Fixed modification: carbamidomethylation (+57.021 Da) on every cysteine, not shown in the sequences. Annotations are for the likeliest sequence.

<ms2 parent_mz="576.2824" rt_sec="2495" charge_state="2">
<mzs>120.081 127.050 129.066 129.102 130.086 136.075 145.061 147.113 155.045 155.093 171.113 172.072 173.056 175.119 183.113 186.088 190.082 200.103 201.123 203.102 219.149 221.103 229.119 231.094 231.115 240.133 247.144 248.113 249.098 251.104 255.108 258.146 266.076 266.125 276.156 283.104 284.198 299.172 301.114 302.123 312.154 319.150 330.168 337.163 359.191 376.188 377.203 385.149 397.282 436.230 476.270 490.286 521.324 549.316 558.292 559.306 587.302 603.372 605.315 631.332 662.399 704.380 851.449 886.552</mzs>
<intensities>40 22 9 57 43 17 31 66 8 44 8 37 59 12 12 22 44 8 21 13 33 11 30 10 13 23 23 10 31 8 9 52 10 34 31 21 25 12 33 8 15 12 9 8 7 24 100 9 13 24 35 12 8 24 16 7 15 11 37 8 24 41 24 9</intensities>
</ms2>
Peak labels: 147.113: y(1) +K, 276.156: y(2) +E, 377.203: y(3) +T, 476.270: y(4) +V, 605.315: y(5) +E, 704.380: y(6) +V, 851.449: y(7) +F, 173.056: b(2) +DG, 301.114: b(3) +Q, 129.102: y(1)-H2O, 130.086: y(1)-NH3, 258.146: y(2)-H2O, 359.191: y(3)-H2O, 587.302: y(5)-H2O, 155.045: b(2)-H2O, 283.104: b(3)-H2O, 145.061: a(2), 183.113: int(VT-H2O), 186.088: int(GQ), 201.123: int(VT), 219.149: int(FV-CO), 229.119: int(VE), 247.144: int(FV), 312.154: int(EVT-H2O), 330.168: int(EVT), 376.188: int(FVE), 120.081: imm. F
Assignment: DGQFVEVTEK (confident)
Observed mass: 1150.550 Da; Order not fixed by the main ion series: D1-G2
Apparently also in the isolation window: HQAVILLTEK (2+), giving 266.125: b(2), 337.163: b(3), 436.230: b(4), 490.286: y(4), 549.316: b(5), 603.372: y(5), 662.399: b(6)

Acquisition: Species listed for the study: Candida albicans and Proteus mirabilis HI4320. The sample: strain: HI4320; medium: KBM cell culture medium; treatment: none (unconditioned medium); time: 5 h. Protein cleavage by trypsin. MS instrument: Q Exactive HF.